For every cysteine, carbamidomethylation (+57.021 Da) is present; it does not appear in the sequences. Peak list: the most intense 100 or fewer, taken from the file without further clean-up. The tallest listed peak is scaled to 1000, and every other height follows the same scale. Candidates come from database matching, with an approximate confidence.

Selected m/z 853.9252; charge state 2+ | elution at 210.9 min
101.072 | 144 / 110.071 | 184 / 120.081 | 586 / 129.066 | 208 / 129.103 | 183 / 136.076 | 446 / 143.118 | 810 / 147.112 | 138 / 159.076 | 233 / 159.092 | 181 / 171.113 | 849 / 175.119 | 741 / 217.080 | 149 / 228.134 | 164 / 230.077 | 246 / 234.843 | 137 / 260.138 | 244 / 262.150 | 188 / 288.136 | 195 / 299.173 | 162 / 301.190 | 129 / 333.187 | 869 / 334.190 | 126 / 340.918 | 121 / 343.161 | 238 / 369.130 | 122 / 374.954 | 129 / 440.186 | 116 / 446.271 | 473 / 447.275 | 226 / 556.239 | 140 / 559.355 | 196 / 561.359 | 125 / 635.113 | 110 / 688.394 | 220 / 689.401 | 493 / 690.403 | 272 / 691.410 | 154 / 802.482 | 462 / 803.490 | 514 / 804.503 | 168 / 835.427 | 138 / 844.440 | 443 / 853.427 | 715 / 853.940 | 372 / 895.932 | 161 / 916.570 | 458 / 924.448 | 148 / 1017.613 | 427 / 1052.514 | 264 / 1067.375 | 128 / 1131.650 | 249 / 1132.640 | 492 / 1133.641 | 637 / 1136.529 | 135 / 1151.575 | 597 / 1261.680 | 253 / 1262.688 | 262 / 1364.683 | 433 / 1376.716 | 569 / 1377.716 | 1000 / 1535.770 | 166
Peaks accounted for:
mz,ion
175.119,y1 +R
262.150,y2 +S
333.187,y3 +A
446.271,y4 +L
924.448,y8
1052.514,y9 +Q
1151.575,y10 +V
1364.683,y12 +NV
230.077,b2 +ND
343.161,b3 +I
299.173,int VQA
101.072,Q immonium
120.081,F immonium
334.190,y3+i
447.275,y4+i
Suggested sequence: NDINVVQAFEMLASR
Confidence: 0.90
Modified residues: none; Precursor mass error: -5.8 ppm; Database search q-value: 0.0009; From protein: Ras-related protein Rab-7b (RAB7B, Q96AH8); Position in protein: 156-170; Precursor neutral mass: 1705.836 Da; Stretches of unproven order: N1-D2, N4-V5, A8-M11

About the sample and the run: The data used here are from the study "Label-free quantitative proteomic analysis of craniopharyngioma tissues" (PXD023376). The sample material stems from Homo sapiens. Digest: trypsin. Fragment spectra were generated by HCD and measured on Q Exactive Plus.